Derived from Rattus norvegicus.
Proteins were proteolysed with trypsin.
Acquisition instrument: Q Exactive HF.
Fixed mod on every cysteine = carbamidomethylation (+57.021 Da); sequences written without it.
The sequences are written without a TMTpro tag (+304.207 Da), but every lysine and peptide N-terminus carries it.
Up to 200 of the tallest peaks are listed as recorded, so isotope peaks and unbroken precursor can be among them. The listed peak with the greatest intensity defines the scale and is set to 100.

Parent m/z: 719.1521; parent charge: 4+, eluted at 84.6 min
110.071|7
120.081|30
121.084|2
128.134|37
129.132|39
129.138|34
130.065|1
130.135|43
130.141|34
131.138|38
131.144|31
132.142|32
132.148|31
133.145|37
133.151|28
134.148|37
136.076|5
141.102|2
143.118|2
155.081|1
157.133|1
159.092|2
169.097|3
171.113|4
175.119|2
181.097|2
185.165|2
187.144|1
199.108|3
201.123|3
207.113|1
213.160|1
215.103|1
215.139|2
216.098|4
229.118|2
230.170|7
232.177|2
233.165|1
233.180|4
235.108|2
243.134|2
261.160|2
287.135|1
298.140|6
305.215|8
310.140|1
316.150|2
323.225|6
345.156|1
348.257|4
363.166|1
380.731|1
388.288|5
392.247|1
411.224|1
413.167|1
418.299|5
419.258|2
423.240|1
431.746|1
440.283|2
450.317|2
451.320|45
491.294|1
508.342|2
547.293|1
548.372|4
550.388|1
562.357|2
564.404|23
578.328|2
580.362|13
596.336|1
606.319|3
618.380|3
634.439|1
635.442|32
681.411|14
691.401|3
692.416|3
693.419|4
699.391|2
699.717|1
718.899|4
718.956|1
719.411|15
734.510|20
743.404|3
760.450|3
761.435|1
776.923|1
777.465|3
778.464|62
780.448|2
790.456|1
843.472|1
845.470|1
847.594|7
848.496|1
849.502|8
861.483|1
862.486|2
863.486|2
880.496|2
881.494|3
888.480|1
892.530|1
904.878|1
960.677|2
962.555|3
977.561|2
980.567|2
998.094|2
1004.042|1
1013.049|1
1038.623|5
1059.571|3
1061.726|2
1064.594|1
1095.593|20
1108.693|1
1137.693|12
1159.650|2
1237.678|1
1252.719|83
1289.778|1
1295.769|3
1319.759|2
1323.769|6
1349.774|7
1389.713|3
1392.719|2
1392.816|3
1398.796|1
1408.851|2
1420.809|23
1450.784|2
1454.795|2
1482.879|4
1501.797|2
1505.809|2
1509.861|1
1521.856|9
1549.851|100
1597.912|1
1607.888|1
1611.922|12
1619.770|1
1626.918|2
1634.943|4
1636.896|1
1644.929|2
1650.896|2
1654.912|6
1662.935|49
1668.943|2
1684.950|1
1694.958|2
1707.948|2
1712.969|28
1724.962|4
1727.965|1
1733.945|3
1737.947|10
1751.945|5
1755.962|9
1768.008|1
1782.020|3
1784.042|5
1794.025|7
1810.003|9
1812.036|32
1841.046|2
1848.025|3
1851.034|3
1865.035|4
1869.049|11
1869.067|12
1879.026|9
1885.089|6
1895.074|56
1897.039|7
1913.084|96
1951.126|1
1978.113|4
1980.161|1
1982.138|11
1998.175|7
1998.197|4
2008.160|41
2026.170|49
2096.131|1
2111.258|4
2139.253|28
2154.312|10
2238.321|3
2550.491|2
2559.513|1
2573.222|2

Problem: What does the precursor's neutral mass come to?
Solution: Mass (neutral) 2872.579 Da, computed as (m/z − 1.00728) × 4.

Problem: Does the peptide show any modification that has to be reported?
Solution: None to report.

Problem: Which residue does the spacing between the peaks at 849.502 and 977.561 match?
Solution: Measured gap 128.059 versus residue mass 128.059: a match to glutamine (Q).

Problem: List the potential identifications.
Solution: WDKVDPAELFSQAPTEK (99%)

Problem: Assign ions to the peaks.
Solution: b(8) at 1549.85, b(5) at 1252.72, y(4) at 778.46, b(9) at 1662.94, y(1) at 451.32, reporter at 130.14, reporter at 129.13, reporter at 131.14, reporter at 134.15, reporter at 128.13, reporter at 133.15, reporter at 129.14, reporter at 130.14, reporter at 132.14, reporter at 132.15, reporter at 131.14, imm F at 120.08, reporter at 133.15, b(7) at 1420.81, y(3) at 681.41, y(2) at 580.36, b(4) at 1137.69, a(11) at 1869.05, b(10) at 1810.00, a(8) at 1521.86, b(11)-H2O at 1879.03, cleaved tag at 305.22, y(5) at 849.50, b(11) at 1897.04, b(6) at 1349.77, int PAE at 298.14, b(3) at 1038.62, a(9) at 1634.94, y(4)-H2O at 760.45, b(2) at 606.32, a(7) at 1392.82, a(10) at 1782.02, imm W at 159.09, imm F isotope at 121.08, a(2) at 578.33, y(2)-H2O at 562.36, y(6) at 977.56, b(9)-H2O at 1644.93, b(1) at 491.29, b(12)-H2O++ at 1004.04, b(12)++ at 1013.05, b(13) at 2096.13, int DPAE at 413.17, y(4)-NH3 at 761.44, y(4)-H2O++ at 380.73, int PAEL at 411.22, int SQA at 287.14, y(7) at 1064.59, int FSQ-H2O at 345.16, int FSQ at 363.17

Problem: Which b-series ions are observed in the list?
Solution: b1, b2, b3, b4, b5, b6, b7, b8, b9, b10, b11, b12 and b13.

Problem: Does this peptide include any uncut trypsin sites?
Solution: 1; cleavage was missed after K3.